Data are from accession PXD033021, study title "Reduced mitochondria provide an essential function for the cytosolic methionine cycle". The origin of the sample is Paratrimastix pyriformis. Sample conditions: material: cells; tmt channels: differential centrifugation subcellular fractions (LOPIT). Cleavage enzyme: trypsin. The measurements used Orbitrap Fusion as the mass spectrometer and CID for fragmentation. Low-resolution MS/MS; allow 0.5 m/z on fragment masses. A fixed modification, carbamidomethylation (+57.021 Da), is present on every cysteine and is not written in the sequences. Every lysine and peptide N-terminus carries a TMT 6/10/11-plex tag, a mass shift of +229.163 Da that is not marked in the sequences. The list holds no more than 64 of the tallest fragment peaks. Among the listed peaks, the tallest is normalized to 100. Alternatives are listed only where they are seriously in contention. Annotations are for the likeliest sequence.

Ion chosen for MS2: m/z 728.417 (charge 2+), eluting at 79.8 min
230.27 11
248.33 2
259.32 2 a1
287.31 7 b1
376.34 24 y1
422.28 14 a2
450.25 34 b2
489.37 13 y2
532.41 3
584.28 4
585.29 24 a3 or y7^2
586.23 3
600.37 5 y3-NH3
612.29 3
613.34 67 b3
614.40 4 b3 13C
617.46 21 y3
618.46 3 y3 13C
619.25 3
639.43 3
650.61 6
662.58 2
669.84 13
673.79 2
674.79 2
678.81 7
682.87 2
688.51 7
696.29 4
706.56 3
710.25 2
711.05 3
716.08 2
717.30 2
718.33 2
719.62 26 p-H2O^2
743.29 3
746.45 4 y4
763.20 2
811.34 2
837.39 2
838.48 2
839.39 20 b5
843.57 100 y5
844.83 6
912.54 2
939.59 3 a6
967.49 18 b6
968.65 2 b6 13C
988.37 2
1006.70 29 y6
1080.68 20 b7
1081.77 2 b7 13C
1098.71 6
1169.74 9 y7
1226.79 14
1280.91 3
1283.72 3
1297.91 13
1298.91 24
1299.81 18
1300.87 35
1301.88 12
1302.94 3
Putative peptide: GYYPEQIK
ID confidence: confident, 99%
Mods: only the fixed ones
Elemental formula: C63[13C]8H108N12[15N]2O18
Share of listed intensity explained: 65%
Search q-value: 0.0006
Precursor neutral mass: 1454.819 Da